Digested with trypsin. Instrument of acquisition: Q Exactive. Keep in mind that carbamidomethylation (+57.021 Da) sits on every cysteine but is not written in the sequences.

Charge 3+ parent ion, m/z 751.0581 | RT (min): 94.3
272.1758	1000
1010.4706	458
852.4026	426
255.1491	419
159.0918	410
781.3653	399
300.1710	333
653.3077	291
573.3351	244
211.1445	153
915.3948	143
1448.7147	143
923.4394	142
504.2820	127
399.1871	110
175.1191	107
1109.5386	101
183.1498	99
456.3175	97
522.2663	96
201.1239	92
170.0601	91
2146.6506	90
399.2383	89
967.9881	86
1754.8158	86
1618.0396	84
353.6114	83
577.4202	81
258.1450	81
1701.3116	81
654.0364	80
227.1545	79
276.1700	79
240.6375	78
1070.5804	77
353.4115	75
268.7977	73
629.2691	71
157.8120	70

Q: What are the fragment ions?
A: immonium W = 159.0918 | y1 = 175.1191 | int. PL-CO = 183.1498 | int. PL = 211.1445 | int. KE = 258.1450 | a2 = 272.1758 | int. FK = 276.1700 | b2 = 300.1710 | b3 = 399.2383 | int. VFKE = 504.2820 | y4 = 522.2663 | y5 = 653.3077 | y6 = 781.3653 | y7 = 852.4026 | y8 = 923.4394 | y17-NH3 2+ = 967.9881 | y9 = 1010.4706 | y10 = 1109.5386 | y13 = 1448.7147

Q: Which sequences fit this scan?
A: WIVFKEPLEVSAAQMEAFR
Certainty: high

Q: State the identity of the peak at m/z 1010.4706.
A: m/z 1010.4706 is due to y9, that is, the last 9 residues (SAAQMEAFR), charge 1+.

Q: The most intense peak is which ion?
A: mz=272.1758; ion=a2; description=the first 2 residues (WI), charge 1+, minus CO

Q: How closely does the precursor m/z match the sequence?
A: The theoretical m/z is 751.0575, which gives an error of +0.8 ppm.

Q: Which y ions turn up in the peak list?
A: y1, y4, y5, y6, y7, y8, y9, y10 and y13.